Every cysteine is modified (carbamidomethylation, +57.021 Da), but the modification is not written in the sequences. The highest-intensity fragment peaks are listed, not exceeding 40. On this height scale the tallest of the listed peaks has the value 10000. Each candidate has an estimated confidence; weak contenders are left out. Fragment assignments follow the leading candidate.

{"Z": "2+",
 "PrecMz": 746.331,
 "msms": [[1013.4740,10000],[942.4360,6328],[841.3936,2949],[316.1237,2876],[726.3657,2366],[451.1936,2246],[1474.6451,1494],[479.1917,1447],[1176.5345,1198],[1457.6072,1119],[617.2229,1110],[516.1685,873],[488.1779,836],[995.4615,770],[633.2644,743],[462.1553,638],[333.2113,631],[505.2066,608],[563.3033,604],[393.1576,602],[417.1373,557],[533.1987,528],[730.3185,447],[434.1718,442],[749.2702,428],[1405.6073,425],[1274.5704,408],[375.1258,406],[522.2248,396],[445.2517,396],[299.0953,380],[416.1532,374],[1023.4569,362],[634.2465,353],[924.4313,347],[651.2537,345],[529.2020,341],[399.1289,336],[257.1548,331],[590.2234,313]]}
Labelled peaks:
333.2113,y3 +SVK
563.3033,y5 +TE
726.3657,y6 +Y
841.3936,y7 +D
942.4360,y8 +T
1013.4740,y9 +A
1176.5345,y10 +Y
316.1237,b3 +SNN
479.1917,b4 +Y
924.4313,y8-H2O
995.4615,y9-H2O
299.0953,b3-NH3
462.1553,b4-NH3
533.1987,b5-NH3
633.2644,b6-H2O
634.2465,b6-NH3
749.2702,b7-NH3
451.1936,a4
Top candidate: SNNYATDYTESVK, 99%
Modified residues: none; Stretches of unproven order: S1-N3, T9-E10, S11-K13

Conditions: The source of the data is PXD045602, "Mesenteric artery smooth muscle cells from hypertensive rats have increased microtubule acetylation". Sampled organism(s): Rattus norvegicus. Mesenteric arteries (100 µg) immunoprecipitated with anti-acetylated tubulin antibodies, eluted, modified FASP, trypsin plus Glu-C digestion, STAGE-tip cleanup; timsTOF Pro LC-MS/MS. The peptides come from proteins digested with trypsin. Source instrument: timsTOF Pro. These are deconvoluted peaks, so an ion of higher charge, the precursor included, can appear at its 1+ m/z.